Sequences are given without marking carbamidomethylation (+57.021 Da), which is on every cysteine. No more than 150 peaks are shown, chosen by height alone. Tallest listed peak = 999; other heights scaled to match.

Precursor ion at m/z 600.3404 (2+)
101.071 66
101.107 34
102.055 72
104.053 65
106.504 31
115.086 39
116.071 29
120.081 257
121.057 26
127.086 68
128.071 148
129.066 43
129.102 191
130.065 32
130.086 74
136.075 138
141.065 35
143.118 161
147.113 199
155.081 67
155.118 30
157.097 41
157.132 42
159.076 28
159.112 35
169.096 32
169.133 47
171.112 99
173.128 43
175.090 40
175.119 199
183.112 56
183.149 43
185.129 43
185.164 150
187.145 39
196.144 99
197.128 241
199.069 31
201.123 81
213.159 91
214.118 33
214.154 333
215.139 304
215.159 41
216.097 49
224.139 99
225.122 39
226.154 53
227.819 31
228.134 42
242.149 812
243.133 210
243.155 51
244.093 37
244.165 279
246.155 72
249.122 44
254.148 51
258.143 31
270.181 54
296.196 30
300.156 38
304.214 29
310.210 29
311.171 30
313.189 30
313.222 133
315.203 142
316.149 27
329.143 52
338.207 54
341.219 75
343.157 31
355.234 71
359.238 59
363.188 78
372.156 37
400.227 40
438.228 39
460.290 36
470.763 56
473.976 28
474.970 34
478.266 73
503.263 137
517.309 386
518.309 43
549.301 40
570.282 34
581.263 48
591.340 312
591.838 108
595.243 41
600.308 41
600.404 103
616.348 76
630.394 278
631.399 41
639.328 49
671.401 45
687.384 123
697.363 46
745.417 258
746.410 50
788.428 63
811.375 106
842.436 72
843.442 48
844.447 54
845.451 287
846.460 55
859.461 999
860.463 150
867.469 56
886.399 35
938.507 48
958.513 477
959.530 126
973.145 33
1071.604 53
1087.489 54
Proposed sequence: QLLGTAIGMAPK
Conf.: highly likely
Lower-ranked matches: nothing close
Elemental formula: C53H94N14O15S
Explained intensity: 32%
Bonds covered: 9 of 11
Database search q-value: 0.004
Fragment annotation: [(147.113, "y1"), (244.165, "y2"), (315.203, "y3"), (503.263, "y5"), (616.348, "y6"), (687.384, "y7"), (788.428, "y8"), (845.451, "y9"), (242.149, "b2"), (355.234, "b3"), (129.102, "y1-H2O"), (130.086, "y1-NH3"), (226.154, "y2-H2O"), (470.763, "y10-H2O^2"), (224.139, "b2-H2O"), (225.122, "b2-NH3"), (338.207, "b3-NH3"), (867.469, "b9-H2O"), (938.507, "b10-H2O"), (101.071, "a1"), (214.154, "a2"), (591.340, "prec-H2O^2"), (101.107, "K immonium"), (104.053, "M immonium"), (215.159, "a2+i"), (243.155, "b2+i"), (591.838, "prec-H2O^2+i"), (846.460, "y9+i")]

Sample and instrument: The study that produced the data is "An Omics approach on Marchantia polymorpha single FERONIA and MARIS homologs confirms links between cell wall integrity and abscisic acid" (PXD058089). The origin of the sample is Marchantia polymorpha. Conditions of this sample: run type: fraction series; material: thallus with rhizoids; pooled conditions: Tak-1, Tak-2, Mpfer-1, Mpmri-1; extract: strong cation exchange fractionation; fraction: SCX fraction 6. The digesting enzyme was trypsin. Instrument: Q Exactive Plus (fragmentation by HCD).